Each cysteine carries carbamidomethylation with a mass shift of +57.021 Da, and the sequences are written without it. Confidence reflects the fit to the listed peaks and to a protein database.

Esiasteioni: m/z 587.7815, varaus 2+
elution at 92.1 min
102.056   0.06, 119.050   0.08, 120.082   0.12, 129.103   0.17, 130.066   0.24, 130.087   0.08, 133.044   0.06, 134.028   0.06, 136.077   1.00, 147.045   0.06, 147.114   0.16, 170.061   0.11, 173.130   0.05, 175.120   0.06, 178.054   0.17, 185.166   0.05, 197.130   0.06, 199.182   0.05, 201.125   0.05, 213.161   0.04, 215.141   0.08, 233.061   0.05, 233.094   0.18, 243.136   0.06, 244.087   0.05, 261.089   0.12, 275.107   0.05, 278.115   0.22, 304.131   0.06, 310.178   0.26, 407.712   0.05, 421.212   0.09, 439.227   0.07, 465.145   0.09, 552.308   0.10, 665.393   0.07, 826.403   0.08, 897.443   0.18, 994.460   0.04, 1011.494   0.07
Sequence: YN(deam)ACILEYK 98%
Modified residues: deamidation on N2
Monoisotopic mass: 1173.5376 Da
Precursor error: +9.2 ppm
Annotated peaks: 136.077 imm. Y, 310.178 y2+, 129.103 y1-H2O+, 147.114 y1+, 261.089 b2-H2O+, 552.308 y4+, 421.212 y3-H2O+, 215.141 int LE-CO, 130.087 y1-NH3+, 665.393 y5+, 439.227 y3+, 1011.494 y8+, 243.136 int LE, 133.044 imm. C(cam), 102.056 imm. E, 994.460 y8-NH3+

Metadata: The sample was obtained from Homo sapiens. The proteins had been digested by trypsin. The spectra were recorded with HCD fragmentation.